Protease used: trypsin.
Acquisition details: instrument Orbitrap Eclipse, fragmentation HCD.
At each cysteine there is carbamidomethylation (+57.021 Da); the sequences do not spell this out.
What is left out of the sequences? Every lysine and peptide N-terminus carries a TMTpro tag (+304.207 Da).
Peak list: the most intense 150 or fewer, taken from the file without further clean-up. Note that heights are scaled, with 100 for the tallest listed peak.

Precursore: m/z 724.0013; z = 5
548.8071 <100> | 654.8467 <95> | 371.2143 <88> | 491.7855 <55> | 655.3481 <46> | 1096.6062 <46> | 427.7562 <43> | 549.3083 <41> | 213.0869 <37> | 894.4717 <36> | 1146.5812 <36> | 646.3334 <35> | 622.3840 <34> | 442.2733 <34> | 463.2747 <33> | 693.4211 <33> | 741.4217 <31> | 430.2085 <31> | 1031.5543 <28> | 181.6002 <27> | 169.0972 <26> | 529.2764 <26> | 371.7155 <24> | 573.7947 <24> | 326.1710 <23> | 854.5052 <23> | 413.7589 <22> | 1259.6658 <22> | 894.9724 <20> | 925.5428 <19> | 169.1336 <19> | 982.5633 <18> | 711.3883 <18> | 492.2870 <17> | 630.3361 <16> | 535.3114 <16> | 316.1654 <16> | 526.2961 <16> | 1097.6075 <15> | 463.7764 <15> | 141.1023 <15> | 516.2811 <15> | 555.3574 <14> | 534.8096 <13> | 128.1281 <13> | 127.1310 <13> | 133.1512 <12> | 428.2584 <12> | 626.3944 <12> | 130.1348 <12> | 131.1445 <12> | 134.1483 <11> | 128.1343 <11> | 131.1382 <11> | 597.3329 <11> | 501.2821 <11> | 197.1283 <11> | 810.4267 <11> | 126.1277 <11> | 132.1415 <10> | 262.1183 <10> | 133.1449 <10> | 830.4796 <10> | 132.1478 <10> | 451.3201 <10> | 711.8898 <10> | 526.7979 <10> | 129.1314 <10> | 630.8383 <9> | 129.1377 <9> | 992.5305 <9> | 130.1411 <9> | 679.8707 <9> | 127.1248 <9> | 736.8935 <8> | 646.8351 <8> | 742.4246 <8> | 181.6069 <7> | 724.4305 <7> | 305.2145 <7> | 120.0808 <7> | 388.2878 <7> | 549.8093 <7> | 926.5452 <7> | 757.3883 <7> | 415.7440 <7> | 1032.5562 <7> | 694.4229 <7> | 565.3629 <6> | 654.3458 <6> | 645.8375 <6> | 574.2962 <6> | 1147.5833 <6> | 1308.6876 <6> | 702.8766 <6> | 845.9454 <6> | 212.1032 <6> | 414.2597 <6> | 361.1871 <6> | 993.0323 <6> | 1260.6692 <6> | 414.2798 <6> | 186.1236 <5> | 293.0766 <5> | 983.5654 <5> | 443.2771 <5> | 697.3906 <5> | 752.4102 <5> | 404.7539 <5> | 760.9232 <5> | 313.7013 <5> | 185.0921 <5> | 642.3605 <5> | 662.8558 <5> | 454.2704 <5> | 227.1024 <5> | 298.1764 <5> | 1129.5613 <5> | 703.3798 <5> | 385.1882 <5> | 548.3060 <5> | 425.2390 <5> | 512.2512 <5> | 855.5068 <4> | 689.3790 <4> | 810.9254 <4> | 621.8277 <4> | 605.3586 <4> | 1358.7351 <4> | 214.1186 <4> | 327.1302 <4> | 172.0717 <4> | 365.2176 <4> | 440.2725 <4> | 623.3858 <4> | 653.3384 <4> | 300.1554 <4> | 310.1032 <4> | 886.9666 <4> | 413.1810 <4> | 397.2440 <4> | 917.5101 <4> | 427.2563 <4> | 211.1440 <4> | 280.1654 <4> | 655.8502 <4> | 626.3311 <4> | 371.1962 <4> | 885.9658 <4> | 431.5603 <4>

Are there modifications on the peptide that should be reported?
None to report.

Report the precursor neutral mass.
Mass (neutral) 3614.970 Da, computed as (m/z − 1.00728) × 5.

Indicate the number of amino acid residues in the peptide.
30 residues long.

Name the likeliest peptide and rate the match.
HIADLAGNPDLVLPVPAFNVINGGSHAGNK
Certainty: 99%

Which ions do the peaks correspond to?
y1 451.3201
y2 565.3629
y3 622.3840
y4 693.4211
y5 830.4796
y5^2+ 415.7440
y6 917.5101
y8 1031.5543
y8^2+ 516.2811
b1 442.2733
b2 555.3574
b3 626.3944
b3^2+ 313.7013
b4 741.4217
b4^2+ 371.2143
b5 854.5052
b5^2+ 427.7562
b6 925.5428
b6^2+ 463.2747
b7 982.5633
b7^2+ 491.7855
b8 1096.6062
b8^2+ 548.8071
b9^2+ 597.3329
b10 1308.6876
b10^2+ 654.8467
b11^2+ 711.3883
b12^2+ 760.9232
y3-NH3 605.3586
b6-H2O^2+ 454.2704
b10-H2O^2+ 645.8375
b10-NH3^2+ 646.3334
b11-NH3^2+ 702.8766
b12-NH3^2+ 752.4102
a1 414.2798
internal PA-CO 141.1023
internal PA 169.0972
internal PV-CO 169.1336
internal GN 172.0717
internal PD-CO 185.0921
internal NV-CO 186.1236
internal PV 197.1283
internal LP 211.1440
internal NP 212.1032
internal PD 213.0869
internal NV 214.1186
internal FN 262.1183
internal IAD 300.1554
internal PAF 316.1654
internal PDL 326.1710
internal NPD 327.1302
internal FNV 361.1871
internal PVPA 365.2176
internal PDLV 425.2390
internal PAFN 430.2085
internal PAFNV 529.2764
internal PVPAFN 626.3311
internal PAFNVI 642.3605
imm. F 120.0808
intact tag 305.2145
tag reporter 126.1277
tag reporter 127.1248
tag reporter 127.1310
tag reporter 128.1281
tag reporter 128.1343
tag reporter 129.1314
tag reporter 129.1377
tag reporter 130.1348
tag reporter 130.1411
tag reporter 131.1382
tag reporter 131.1445
tag reporter 132.1415
tag reporter 132.1478
tag reporter 133.1449
tag reporter 133.1512
tag reporter 134.1483
b4^2+ 13C 371.7155
b5^2+ 13C 428.2584
b1 13C 443.2771
b6^2+ 13C 463.7764
b7^2+ 13C 492.2870
b8^2+ 13C 549.3083
b8^2+ 13C2 549.8093
y3 13C 623.3858
b10-NH3^2+ 13C 646.8351
b10^2+ 13C 655.3481
b10^2+ 13C2 655.8502
y4 13C 694.4229
b11-NH3^2+ 13C 703.3798
b11^2+ 13C 711.8898
b4 13C 742.4246
b5 13C 855.5068
b6 13C 926.5452
b7 13C 983.5654
y8 13C 1032.5562
b8 13C 1097.6075